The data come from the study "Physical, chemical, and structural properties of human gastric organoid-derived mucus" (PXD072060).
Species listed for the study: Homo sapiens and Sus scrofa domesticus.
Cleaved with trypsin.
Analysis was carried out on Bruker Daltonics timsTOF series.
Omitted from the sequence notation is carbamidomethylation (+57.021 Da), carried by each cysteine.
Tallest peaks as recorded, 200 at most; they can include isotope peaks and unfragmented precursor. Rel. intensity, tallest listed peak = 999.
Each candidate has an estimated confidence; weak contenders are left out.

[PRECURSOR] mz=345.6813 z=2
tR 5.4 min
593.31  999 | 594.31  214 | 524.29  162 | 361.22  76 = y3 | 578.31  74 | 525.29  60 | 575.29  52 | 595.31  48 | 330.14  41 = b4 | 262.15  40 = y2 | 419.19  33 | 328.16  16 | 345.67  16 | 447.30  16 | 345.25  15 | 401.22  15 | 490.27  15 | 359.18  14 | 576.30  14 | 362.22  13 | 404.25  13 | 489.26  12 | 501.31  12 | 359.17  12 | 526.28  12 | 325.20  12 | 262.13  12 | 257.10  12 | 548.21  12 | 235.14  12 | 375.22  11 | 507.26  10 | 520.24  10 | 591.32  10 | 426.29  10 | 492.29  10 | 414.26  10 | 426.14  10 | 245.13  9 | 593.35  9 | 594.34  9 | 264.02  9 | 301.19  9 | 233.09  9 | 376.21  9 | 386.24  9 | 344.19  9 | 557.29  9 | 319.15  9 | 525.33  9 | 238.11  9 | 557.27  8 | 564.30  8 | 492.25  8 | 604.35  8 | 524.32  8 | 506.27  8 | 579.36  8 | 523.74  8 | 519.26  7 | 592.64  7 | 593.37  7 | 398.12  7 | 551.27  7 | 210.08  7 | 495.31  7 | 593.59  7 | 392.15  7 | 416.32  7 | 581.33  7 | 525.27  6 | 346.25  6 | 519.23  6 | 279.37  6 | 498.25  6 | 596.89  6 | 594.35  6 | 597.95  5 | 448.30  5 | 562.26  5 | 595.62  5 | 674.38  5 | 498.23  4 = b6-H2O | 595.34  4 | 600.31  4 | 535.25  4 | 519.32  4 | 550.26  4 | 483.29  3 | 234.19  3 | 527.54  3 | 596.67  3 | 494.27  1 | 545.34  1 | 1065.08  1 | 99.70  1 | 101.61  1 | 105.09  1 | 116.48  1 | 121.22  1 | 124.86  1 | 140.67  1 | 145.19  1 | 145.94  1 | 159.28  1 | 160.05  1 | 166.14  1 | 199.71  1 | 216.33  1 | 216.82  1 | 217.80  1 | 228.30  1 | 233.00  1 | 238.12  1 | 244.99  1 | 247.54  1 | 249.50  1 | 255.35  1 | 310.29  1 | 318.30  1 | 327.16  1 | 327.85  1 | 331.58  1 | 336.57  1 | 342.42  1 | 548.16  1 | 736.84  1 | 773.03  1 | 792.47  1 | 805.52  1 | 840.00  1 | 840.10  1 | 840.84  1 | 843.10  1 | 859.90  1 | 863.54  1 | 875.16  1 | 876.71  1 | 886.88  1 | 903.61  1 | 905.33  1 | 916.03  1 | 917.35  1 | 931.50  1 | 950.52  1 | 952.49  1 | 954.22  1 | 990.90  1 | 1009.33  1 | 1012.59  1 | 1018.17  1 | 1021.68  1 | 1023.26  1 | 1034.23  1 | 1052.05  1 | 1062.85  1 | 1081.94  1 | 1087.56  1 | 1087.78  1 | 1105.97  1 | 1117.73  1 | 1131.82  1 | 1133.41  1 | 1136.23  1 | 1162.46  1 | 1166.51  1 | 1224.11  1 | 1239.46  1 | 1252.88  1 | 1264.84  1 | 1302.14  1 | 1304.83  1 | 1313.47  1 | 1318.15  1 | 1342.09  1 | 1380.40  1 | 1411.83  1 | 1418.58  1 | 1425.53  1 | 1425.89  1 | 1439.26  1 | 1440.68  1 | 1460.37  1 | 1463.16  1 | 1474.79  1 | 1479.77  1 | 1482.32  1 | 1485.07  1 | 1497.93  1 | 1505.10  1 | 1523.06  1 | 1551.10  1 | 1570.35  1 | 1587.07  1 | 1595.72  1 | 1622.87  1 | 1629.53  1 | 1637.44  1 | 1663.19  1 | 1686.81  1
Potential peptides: {"SGNAVSR": "likely"}